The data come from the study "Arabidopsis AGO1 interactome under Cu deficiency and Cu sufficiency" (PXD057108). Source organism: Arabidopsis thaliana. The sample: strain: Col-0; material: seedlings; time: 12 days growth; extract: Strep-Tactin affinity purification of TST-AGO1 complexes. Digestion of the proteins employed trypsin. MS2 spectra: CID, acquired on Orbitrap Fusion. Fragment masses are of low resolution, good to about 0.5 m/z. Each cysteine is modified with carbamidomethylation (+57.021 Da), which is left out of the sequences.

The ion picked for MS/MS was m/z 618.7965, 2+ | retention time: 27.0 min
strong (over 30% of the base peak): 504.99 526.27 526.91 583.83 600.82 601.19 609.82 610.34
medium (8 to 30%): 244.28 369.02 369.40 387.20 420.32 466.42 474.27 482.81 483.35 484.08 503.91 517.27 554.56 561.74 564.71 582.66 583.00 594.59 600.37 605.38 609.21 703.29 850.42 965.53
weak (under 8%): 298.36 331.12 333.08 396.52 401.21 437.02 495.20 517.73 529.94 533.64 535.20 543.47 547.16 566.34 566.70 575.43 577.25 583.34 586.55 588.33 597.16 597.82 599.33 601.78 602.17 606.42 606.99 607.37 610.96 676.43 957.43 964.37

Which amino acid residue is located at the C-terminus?
Arginine, R.

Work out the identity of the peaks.
333.08 y3+ +ASR, 420.32 y4+ +S, 605.38 y6+ +AN, 676.43 y7+ +A, 850.42 y9+ +SS, 387.20 b4+, 474.27 b5+ +S, 703.29 b8+ +SAA, 517.27 y5-NH3+, 588.33 y6-NH3+, 957.43 b11-H2O+, 609.82 prec-H2O++, 606.42 y6+ isotope

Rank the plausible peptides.
[Acetyl]-ATTASSAANSASR
Match confidence: firm

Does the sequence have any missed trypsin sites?
None.

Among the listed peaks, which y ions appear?
y3, y4, y6, y7 and y9.